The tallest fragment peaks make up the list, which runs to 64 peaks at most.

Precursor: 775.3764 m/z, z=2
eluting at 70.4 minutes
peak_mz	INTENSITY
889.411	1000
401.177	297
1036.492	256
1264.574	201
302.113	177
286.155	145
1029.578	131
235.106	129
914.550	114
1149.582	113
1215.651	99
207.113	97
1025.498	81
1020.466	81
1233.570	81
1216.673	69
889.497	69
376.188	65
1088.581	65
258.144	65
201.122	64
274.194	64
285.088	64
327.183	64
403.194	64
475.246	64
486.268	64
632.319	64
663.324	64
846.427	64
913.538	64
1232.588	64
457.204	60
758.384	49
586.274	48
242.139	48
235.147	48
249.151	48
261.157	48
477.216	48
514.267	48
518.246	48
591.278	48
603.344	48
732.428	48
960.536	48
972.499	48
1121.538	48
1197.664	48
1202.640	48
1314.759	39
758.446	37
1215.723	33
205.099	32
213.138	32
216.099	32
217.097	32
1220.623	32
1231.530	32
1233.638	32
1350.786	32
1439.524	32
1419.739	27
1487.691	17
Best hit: VWDLFPETQC(cam)VR (almost certain)
Modifications: carbamidomethylation on C10 | Chemical formula: C70H104N18O20S | Precursor mass error: -0.8 ppm | Matched intensity: 42% | Bond coverage: 6 of 11
Explained peaks:
  286.155 b2
  376.188 int(DLF)
  401.177 b3
  486.268 a4
  514.267 b4
  663.324 y5
  758.384 b6
  889.411 y7
  1036.492 y8
  1149.582 y9
  1264.574 y10

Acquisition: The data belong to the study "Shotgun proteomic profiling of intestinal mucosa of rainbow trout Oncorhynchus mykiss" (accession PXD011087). Material from Oncorhynchus mykiss was analysed. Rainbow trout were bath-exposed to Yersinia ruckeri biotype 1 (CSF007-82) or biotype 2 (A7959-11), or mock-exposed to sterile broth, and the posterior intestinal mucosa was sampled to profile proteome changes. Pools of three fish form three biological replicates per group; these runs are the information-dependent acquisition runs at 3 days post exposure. The sample: material: posterior intestinal mucosa; treatment: Yersinia ruckeri biotype 1 (CSF007-82) bath exposure; time: 3 days post exposure; extract: FASP tryptic digest. For digestion, trypsin was used. Instrument | TripleTOF 5600.